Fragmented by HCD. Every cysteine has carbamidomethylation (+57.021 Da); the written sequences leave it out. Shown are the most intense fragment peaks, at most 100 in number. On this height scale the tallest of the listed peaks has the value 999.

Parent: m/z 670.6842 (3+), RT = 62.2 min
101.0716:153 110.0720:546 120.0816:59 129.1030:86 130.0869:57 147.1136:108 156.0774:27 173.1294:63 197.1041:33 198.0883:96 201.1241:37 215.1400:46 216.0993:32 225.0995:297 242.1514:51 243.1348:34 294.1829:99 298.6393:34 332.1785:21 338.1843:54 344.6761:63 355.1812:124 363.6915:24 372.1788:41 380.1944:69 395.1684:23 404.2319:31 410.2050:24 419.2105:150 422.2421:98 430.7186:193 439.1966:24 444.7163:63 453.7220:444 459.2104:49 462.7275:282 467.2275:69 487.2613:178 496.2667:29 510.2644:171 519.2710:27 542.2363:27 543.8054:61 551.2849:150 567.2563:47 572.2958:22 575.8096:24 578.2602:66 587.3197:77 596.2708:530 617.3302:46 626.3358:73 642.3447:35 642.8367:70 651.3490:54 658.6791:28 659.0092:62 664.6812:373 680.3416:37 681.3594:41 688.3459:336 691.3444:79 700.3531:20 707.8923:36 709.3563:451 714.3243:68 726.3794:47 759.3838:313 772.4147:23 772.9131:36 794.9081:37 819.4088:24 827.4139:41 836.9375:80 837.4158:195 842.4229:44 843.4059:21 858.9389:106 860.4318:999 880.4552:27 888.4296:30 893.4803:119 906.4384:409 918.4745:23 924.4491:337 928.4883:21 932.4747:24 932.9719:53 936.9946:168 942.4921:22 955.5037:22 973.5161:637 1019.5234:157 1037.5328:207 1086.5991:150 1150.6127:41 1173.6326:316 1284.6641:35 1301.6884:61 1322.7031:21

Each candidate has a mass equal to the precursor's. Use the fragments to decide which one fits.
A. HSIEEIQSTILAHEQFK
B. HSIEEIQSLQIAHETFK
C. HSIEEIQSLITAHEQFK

Best fit: C
Matched b and y ions per candidate: 35 for A, 30 for B and 43 for C.

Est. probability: 0.99
Assignments: 147.1136 y1; 294.1829 y2; 422.2421 y3; 551.2849 y4; 688.3459 y5; 344.6761 y5++; 759.3838 y6; 380.1944 y6++; 860.4318 y7; 430.7186 y7++; 973.5161 y8; 487.2613 y8++; 1086.5991 y9; 543.8054 y9++; 1173.6326 y10; 587.3197 y10++; 1301.6884 y11; 651.3490 y11++; 707.8923 y12++; 772.4147 y13++; 836.9375 y14++; 893.4803 y15++; 936.9946 y16++; 225.0995 b2; 338.1843 b3; 467.2275 b4; 596.2708 b5; 298.6393 b5++; 709.3563 b6; 355.1812 b6++; 837.4158 b7; 419.2105 b7++; 924.4491 b8; 462.7275 b8++; 1037.5328 b9; 519.2710 b9++; 1150.6127 b10; 575.8096 b10++; 626.3358 b11++; 1322.7031 b12; 794.9081 b14++; 858.9389 b15++; 932.4747 b16++; 129.1030 y1-H2O; 130.0869 y1-NH3; 404.2319 y3-H2O; 842.4229 y7-H2O; 843.4059 y7-NH3; 955.5037 y8-H2O; 1284.6641 y11-NH3; 642.3447 y11-H2O++; 642.8367 y11-NH3++; 928.4883 y16-NH3++; 578.2602 b5-H2O; 691.3444 b6-H2O; 819.4088 b7-H2O; 410.2050 b7-H2O++; 906.4384 b8-H2O; 453.7220 b8-H2O++; 1019.5234 b9-H2O; 510.2644 b9-H2O++; 617.3302 b11-H2O++; 197.1041 a2; 681.3594 a6; 664.6812 p-H2O+++; 173.1294 int. SI-CO; 198.0883 int. QS-H2O; 201.1241 int. SI; 215.1400 int. IT; 216.0993 int. QS; 242.1514 int. IQ; 243.1348 int. IE; 372.1788 int. IEE; 395.1684 int. HEQ; 439.1966 int. TAHE; 459.2104 int. SIEE; 542.2363 int. HEQF; 101.0716 Q immonium; 110.0720 H immonium; 120.0816 F immonium; 772.9131 y13++ 13C; 932.9719 b16++ 13C